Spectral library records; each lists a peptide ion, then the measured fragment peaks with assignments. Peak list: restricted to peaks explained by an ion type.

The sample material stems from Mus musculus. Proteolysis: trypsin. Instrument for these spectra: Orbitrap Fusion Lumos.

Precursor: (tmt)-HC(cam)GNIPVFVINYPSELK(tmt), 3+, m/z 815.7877
120.08 31 imm(F)
136.08 12 imm(Y)
157.10 4 int PS-CO
169.13 34 int PV-CO
183.15 4 int IP-CO
185.09 4 int PS
197.13 34 int PV
211.14 4 int IP
219.15 9 int VF-CO
228.13 9 int NI
230.17 62 tag ion
247.14 5 int VF
292.64 5 b3++
296.12 7 int PSE-H2O
314.14 5 int PSE
344.20 25 int PVF
349.67 66 b4++
367.23 16 b1
376.28 45 y1
401.75 5 y5++
406.21 86 b5++
443.27 5 int PVFV
454.73 34 b6++
489.36 32 y2
504.27 35 b7++
527.26 7 b2
577.80 12 b8++
584.28 6 b3
618.40 14 y3
670.33 10 a4
698.33 84 b4
705.44 26 y4
783.41 36 a5
802.49 84 y5
811.41 100 b5
908.46 7 b6
965.55 13 y6
979.54 8 a7
1007.53 24 b7
1079.59 9 y7
1154.60 13 b8
1192.67 4 y8
Estimated confidence: high, 99%

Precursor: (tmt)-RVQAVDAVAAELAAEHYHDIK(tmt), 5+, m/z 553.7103
136.08 4 imm(Y)
143.08 6 int AA
173.09 4 int AE-CO
201.09 9 int AE
230.17 16 tag ion
239.11 5 int EH-CO
249.10 4 int EH-H2O
267.11 6 int EH
272.12 5 int AAE
273.14 7 int HY-CO
301.13 10 int HY
338.15 8 int AEH
371.23 7 y4++
376.28 43 y1
409.18 7 int AAEH
416.16 3 int YHD
449.77 100 b6++
485.29 91 b7++
489.36 38 y2
521.29 10 y6++
534.82 78 b8++
570.34 83 b9++
576.80 5 y7-H2O++
585.81 5 y7++
587.36 4 y3-NH3
604.39 27 y3
605.86 27 b10++
621.33 11 y8++
656.85 25 y9++
670.38 19 b11++
713.39 11 y10++
741.45 41 y4
898.53 14 b6
904.51 22 y5
969.57 18 b7
1041.57 4 y6
1068.64 5 b8
1139.67 3 b9
Estimated confidence: high, 99%

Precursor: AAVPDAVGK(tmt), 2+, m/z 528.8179
143.08 11 b2
143.12 4 int AV-CO
169.13 2 int VP-CO
171.11 5 int AV
185.09 15 int PD-CO
187.07 2 int DA
197.13 5 int VP
213.09 41 int PD
230.17 16 tag ion
242.15 2 b3
284.12 47 int PDA
312.16 1 int VPD
376.28 15 y1
383.19 5 int AVPD
408.25 5 y6++
433.30 100 y2
532.37 36 y3
603.40 43 y4
718.43 36 y5
815.48 26 y6
Estimated confidence: high, 99%

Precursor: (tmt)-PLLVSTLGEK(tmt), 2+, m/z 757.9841
230.17 100 tag ion
327.22 3 b1
376.28 25 y1
412.31 25 a2
440.31 53 b2
505.32 7 y2
525.40 13 a3
553.39 55 b3
562.34 24 y3
624.47 4 a4
652.46 24 b4
675.43 14 y4
721.48 3 b5-H2O
739.49 13 b5
748.98 2 precursor-H2O++
776.47 11 y5
812.55 2 a6
822.53 9 b6-H2O
840.54 7 b6
845.50 2 y6-H2O
863.51 30 y6
935.62 4 b7-H2O
953.63 4 b7
962.57 17 y7
1010.65 3 b8
1075.66 8 y8
1139.69 3 b9
1188.74 2 y9
Estimated confidence: high, 99%

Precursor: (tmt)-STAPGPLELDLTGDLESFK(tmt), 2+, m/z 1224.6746
155.08 19 int PG
230.17 100 tag ion
317.20 21 b1
376.28 29 y1
390.26 25 a2
400.24 23 b2-H2O
418.25 70 b2
461.29 54 a3
489.29 42 b3
610.38 26 y3
643.36 12 b5
739.42 21 y4
852.51 20 y5
982.54 14 b8
1024.55 17 y7
1353.72 14 y10
Estimated confidence: high, 99%